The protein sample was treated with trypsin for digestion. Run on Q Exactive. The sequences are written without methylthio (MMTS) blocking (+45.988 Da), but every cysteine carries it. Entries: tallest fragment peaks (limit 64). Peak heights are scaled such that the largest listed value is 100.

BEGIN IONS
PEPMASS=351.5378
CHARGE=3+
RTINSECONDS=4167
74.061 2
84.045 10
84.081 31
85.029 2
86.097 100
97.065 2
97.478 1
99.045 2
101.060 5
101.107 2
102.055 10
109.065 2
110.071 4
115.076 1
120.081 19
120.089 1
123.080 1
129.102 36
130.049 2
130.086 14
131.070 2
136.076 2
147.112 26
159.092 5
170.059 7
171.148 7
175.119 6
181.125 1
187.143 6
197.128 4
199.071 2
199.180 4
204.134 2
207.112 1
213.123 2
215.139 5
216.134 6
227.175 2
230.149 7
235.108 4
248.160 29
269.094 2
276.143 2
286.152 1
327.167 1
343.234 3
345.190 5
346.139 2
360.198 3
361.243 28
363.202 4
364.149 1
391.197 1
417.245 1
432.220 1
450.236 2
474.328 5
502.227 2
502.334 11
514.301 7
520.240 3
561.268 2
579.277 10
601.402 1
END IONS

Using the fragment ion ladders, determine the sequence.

Precursor neutral mass is 1051.592 Da (m/z 351.5378, charge state 3+).

y series, read from the C-terminus, beginning at water plus a proton (19.018):
y1 147.112: +128.094 = K
y2 248.160: +101.048 = T
y3 361.243: +113.083 = L/I
y4 474.328: +113.085 = L/I
Step from the last y ion to MH+: 578.27 = a gap of unknown composition

b series (read from the N-terminus; start 1.007, a proton):
b2 216.134: +215.127 = a gap, perhaps K + S
b3 363.202: +147.068 = F
b4 450.236: +87.034 = S
b5 579.277: +129.041 = E

These steps get as far as <215.127>FSELLTK, leaving the gaps open. Each L may be isoleucine.

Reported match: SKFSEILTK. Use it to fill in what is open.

215.127 Da is SK, whose residues add up to 215.127.
Whole peptide: calculated 1051.591 Da, measured 1051.592.

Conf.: very strong, 99%
Matched peaks:
mz,ion
147.112,y1
74.061,y1(2+)
248.160,y2
361.243,y3
181.125,y3(2+)
474.328,y4
216.134,b2
363.202,b3
450.236,b4
579.277,b5
129.102,y1-H2O
130.086,y1-NH3
230.149,y2-H2O
343.234,y3-H2O
345.190,b3-H2O
432.220,b4-H2O
561.268,b5-H2O
187.143,int. LT-CO
197.128,int. LT-H2O
199.180,int. IL-CO
207.112,int. FS-CO
215.139,int. LT
227.175,int. IL
235.108,int. FS
346.139,int. FSE-H2O
364.149,int. FSE
84.045,imm E-H2O
84.081,imm K-NH3
86.097,imm L/I
101.107,imm K
102.055,imm E
120.081,imm F